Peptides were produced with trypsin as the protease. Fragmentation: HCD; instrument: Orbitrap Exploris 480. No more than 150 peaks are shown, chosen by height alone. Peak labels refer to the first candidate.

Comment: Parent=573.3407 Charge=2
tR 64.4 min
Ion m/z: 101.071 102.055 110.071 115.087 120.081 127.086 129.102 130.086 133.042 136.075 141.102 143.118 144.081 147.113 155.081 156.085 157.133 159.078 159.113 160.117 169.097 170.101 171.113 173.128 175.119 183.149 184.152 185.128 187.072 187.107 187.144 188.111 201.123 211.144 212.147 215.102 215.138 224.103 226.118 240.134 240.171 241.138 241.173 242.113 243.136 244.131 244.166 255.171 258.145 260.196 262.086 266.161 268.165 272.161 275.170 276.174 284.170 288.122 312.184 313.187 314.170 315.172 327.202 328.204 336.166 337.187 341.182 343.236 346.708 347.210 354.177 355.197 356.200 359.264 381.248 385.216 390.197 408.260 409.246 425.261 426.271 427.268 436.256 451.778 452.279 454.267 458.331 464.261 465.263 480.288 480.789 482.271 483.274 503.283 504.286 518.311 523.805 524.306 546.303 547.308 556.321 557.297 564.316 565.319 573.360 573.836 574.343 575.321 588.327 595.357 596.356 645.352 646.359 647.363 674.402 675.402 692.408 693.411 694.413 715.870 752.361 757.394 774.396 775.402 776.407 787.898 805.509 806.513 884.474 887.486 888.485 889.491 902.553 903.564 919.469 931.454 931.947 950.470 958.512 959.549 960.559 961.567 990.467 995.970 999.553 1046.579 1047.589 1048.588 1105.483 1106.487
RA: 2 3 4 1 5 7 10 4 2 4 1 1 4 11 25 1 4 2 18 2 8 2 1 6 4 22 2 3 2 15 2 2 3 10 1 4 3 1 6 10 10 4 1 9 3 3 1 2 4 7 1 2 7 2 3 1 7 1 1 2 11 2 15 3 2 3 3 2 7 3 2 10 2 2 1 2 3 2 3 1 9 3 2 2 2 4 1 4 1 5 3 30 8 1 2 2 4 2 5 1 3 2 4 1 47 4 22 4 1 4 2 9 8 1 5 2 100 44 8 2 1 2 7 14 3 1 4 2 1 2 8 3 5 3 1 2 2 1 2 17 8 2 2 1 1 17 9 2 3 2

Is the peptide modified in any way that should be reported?
No, none.

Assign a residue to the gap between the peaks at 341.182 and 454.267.
The separation is 113.085, consistent with leucine or isoleucine (L/I) at residue mass 113.084.

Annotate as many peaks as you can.
y1 +K at 147.113; y2 +H at 284.170; y3 +T at 385.216; y4 +P at 482.271; y5 +L at 595.357; y6 +P at 692.408; y6++ at 346.708; y8 +PI at 902.553; y8++ at 451.778; y9++ +G at 480.288; y10++ +S at 523.805; b2 +VS at 187.107; b3 +G at 244.131; b4 +P at 341.182; b5 +I at 454.267; b10 at 999.553; y1-H2O at 129.102; y1-NH3 at 130.086; y2-H2O at 266.161; y4-H2O at 464.261; y6-H2O at 674.402; b2-H2O at 169.097; b3-H2O at 226.118; b5-H2O at 436.256; a2 at 159.113; a4 at 313.187; a5 at 426.271; int(GP-CO) at 127.086; int(GP) at 155.081; int(PI-CO) at 183.149; int(PI) at 211.144; int(SGP-H2O) at 224.103; int(SGP) at 242.113; int(GPI) at 268.165; int(PTH) at 336.166; int(SGPI) at 355.197; int(PLPT) at 409.246; int(PLPTH) at 546.303; immonium H at 110.071; int(GP) isotope at 156.085; a2 isotope at 160.117; b2-H2O isotope at 170.101; int(PI-CO) isotope at 184.152; b2 isotope at 188.111; int(PI) isotope at 212.147; y6++ isotope at 347.210; int(SGPI) isotope at 356.200; y8++ isotope at 452.279; y4-H2O isotope at 465.263; y9++ isotope at 480.789; y4 isotope at 483.274; y10++ isotope at 524.306; int(PLPTH) isotope at 547.308; y5 isotope at 596.356; y6-H2O isotope at 675.402; y6 isotope at 693.411; y6 2nd isotope at 694.413; y8 isotope at 903.564

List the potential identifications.
- VSGPIPLPTHK, probability 99%